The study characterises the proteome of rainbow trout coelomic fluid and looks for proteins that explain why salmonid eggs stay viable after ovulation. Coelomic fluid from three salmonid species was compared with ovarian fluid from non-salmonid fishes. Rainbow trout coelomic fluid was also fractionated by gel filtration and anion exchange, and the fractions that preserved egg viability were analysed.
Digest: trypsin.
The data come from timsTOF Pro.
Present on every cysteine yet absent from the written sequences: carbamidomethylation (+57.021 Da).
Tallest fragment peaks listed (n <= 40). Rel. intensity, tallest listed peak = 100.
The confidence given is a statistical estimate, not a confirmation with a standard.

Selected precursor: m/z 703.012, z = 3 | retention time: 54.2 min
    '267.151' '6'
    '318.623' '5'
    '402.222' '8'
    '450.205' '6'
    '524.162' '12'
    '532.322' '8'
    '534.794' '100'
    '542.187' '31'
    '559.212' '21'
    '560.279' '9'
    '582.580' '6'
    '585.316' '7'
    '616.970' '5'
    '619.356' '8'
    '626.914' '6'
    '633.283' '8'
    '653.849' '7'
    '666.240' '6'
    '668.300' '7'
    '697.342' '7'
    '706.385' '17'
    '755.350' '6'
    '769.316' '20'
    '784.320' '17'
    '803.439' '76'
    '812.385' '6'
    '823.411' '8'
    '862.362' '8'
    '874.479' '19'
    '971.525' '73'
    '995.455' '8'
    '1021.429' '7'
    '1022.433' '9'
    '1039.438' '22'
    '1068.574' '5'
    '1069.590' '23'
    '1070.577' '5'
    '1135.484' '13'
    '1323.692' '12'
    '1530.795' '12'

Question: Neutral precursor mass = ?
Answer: Applying (m/z − 1.00728) × 3 yields 2106.014 Da.

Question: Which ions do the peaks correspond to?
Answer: [(532.322, "y4"), (619.356, "y5"), (706.385, "y6"), (803.439, "y7"), (402.222, "y7^2"), (874.479, "y8"), (971.525, "y9"), (1068.574, "y10"), (534.794, "y10^2"), (585.316, "y11^2"), (1323.692, "y13"), (559.212, "b6"), (784.320, "b8"), (1039.438, "b11"), (1530.795, "y15-H2O"), (823.411, "y16-H2O^2"), (542.187, "b6-NH3"), (1021.429, "b11-H2O")]

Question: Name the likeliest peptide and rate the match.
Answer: TNGGNDPQPGTPPAPSSPFLR
Confidence in the match: 99%

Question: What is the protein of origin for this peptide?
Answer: Coagulation factor VIIi (F7, A0A673XN56, Salmo trutta), residues 322 to 342.

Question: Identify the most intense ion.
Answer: The annotation at m/z 534.794 is y10^2, which stands for the last 10 residues (PPAPSSPFLR), charge 2+.

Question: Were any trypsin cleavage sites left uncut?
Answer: Zero.

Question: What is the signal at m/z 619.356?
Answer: Ion y5 is the peak at m/z 619.356: the last 5 residues (SPFLR), charge 1+.